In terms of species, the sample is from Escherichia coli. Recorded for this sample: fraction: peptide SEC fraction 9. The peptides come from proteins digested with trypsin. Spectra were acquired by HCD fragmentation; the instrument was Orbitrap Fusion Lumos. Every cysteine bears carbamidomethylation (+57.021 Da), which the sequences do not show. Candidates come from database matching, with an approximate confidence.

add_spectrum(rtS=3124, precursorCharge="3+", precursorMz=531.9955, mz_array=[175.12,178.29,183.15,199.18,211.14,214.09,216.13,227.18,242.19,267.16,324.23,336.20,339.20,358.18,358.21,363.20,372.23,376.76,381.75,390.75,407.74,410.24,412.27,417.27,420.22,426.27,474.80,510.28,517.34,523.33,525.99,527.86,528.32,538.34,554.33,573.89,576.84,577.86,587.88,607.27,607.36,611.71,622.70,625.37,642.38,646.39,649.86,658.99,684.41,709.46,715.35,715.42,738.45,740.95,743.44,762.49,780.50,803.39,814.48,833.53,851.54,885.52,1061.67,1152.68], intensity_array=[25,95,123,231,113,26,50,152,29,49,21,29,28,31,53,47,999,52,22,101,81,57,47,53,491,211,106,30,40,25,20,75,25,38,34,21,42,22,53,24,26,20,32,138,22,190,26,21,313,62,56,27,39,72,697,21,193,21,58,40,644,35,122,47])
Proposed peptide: LLSKPGIAAPIIGTSR [99%]
Modified residues: none; Error: +2.1 ppm; Intensity explained: 83%; Backbone bonds with an ion: 11 of 15; Taxon: Escherichia coli; Residues whose order the peaks leave open: S3-K4, P5-I7, T14-S15
Interpreted peaks: 175.12: y1, 363.20: y3, 420.22: y4, 267.16: y5^2, 646.39: y6, 743.44: y7, 372.23: y7^2, 814.48: y8, 407.74: y8^2, 885.52: y9, 1152.68: y12, 576.84: y12^2, 684.41: y14^2, 740.95: y15^2, 227.18: b2, 709.46: b7, 780.50: b8, 390.75: b8^2, 851.54: b9, 426.27: b9^2, 474.80: b10^2, 1061.67: b11, 587.88: b12^2, 762.49: b8-H2O, 381.75: b8-H2O^2, 833.53: b9-H2O, 417.27: b9-H2O^2, 199.18: a2, 525.99: precursor-H2O^3, 183.15: internal-PI-CO, 211.14: internal-PI, 216.13: internal-SK, 324.23: internal-PII, 339.20: internal-PGIA, 410.24: internal-PGIAA